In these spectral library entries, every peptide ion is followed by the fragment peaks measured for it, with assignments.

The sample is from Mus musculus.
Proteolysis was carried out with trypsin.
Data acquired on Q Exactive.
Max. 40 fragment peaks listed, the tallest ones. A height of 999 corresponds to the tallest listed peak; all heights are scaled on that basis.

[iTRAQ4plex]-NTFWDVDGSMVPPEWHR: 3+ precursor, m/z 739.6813
104.053(90) imm(M)
110.071(96) imm(H)
120.081(127) imm(F)
136.076(64)
145.109(64) cleaved tag
159.092(53) imm(W)
175.119(242) y1
259.152(65) b1
291.215(70)
325.236(63)
339.232(61)
360.200(79) b2
362.680(122) y5++
411.206(179) y6++
452.796(56)
463.243(105)
479.274(77) a3
498.257(171) y3
507.269(242) b3
510.234(49) int. PPEW
627.299(72) y4
647.293(72) y11-NH3++
649.359(53)
665.360(62)
677.458(49)
693.348(122) b4
707.325(49) y5-NH3
724.353(368) y5
761.374(80)
804.381(127) y6-NH3
808.375(710) b5
821.405(999) y6
835.417(70)
904.589(52)
907.443(168) b6
920.474(96) y7
1022.471(124) b7
1079.490(87) b8
1148.512(176) b9-H2O
1166.522(78) b9
Confidence: 99%

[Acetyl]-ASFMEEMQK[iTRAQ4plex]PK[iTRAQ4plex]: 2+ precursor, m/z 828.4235
120.081(999) imm(F)
145.109(269) cleaved tag
175.119(158)
201.087(167) b2
202.131(75)
207.113(190)
228.182(212)
261.090(136) int. ME
273.204(84) y1-H2O
291.215(360) y1
301.199(242)
302.149(119)
320.160(150) a3
330.144(428) b3-H2O
348.155(347) b3
370.256(151) y2-H2O
388.267(891) y2
390.131(107) int. MEE
400.268(79)
457.290(84)
461.218(64)
479.196(128) b4
515.296(107)
532.303(90) int. MQK[iTRAQ4plex]
608.237(66) b5
660.467(131) y3
661.347(79) int. EMQK[iTRAQ4plex]
699.415(172)
762.389(70)
771.500(131) y4-NH3
790.388(117)
812.500(178)
846.396(94)
919.565(104) y5
921.430(82)
1048.611(85) y6
1143.600(152)
1177.643(113) y7
1308.697(81) y8
1513.781(65)
Confidence: 99%

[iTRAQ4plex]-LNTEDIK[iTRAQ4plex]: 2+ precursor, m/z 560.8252
110.071(115)
136.076(103)
145.108(405) cleaved tag
145.114(61)
158.092(83)
163.118(53)
175.119(328)
228.183(43)
230.198(107) a1
246.156(63)
257.648(42)
258.193(142) b1
259.152(107)
291.215(756) y1
315.215(80)
333.188(306)
372.236(84) b2
390.193(77)
403.298(41)
404.299(999) y2
428.300(67)
447.214(535)
455.274(75) b3-H2O
460.166(47) int. NTED
519.326(189) y3
532.303(180)
551.824(44) p-H2O++
602.328(70) b4
648.370(104) y4
700.328(41) b5-NH3
717.354(394) b5
749.417(159) y5
830.441(45) b6
846.435(75) y6-NH3
863.460(255) y6
879.432(42)
958.532(44)
959.525(55)
975.456(144)
976.549(410)
Confidence: 99%

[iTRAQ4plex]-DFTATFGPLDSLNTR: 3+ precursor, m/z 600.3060
110.071(298)
120.081(999) imm(F)
136.076(553)
145.108(304) cleaved tag
175.119(324) y1
183.149(179)
216.107(143)
258.193(202)
260.136(146) b1
287.143(158)
291.215(393)
404.299(238)
466.252(226)
487.262(173)
490.242(203) b3-H2O
508.250(147) b3
536.284(355)
549.316(180)
551.367(179)
561.279(125) b4-H2O
577.311(489)
579.288(263) b4
590.326(550) y5
648.330(124)
660.371(195)
662.327(535) b5-H2O
664.452(352)
680.331(184) b5
705.352(667) y6
757.399(318)
775.411(139)
779.486(190)
818.437(335) y7
884.428(146) b7
915.490(246) y8
926.547(130)
942.541(487)
972.512(174) y9
1054.604(149)
1055.623(270)
Confidence: 99%